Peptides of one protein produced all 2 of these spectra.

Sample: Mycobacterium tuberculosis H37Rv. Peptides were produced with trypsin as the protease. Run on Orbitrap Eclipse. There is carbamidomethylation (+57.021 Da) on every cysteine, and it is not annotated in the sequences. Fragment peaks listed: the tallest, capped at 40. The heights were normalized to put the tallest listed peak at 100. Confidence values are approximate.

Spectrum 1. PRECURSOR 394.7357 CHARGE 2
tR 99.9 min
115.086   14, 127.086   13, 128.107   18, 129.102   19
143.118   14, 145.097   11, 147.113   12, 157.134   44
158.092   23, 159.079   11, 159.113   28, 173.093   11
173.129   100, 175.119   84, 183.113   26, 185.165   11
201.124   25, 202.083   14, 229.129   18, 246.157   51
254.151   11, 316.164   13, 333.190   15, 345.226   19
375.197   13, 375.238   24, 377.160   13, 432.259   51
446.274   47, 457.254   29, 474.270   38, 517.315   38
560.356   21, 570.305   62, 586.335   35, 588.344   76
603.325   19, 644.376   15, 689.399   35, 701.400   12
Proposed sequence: VTAALTGR
Reliability: 0.99
Not ruled out: none found
Annotated peaks:
- y1, 175.119
- y3, 333.190
- y4, 446.274
- y5, 517.315
- y6, 588.344
- y7, 689.399
- b2, 201.124
- y1-NH3, 158.092
- y3-NH3, 316.164
- b2-H2O, 183.113
- b3-H2O, 254.151
- a2, 173.129
- internal-TA-CO, 145.097
- internal-TA, 173.093

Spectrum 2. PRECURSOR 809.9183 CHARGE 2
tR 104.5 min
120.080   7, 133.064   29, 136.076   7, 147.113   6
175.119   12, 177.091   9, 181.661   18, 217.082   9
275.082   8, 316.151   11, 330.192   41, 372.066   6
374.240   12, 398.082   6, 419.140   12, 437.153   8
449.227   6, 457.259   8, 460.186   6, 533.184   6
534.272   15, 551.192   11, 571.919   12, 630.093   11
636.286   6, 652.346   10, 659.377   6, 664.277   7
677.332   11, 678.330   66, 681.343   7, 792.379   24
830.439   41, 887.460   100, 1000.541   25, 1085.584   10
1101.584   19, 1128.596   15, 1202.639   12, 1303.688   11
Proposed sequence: TDVTTTLGPGATVTER
Reliability: 0.99
Not ruled out: none found
Annotated peaks:
- y1, 175.119
- y8, 830.439
- y9, 887.460
- y10, 1000.541
- y11, 1101.584
- y12, 1202.639
- y13, 1303.688
- y13^2, 652.346
- b2, 217.082
- b3, 316.151

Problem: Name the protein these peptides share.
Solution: Histidinol dehydrogenase (hisD, P9WNW9).

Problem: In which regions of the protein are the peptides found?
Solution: TDVTTTLGPGATVTER (110-125), VTAALTGR (311-318).

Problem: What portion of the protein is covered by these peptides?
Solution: Residues covered: 24; residues in the protein: 444; coverage: 5%.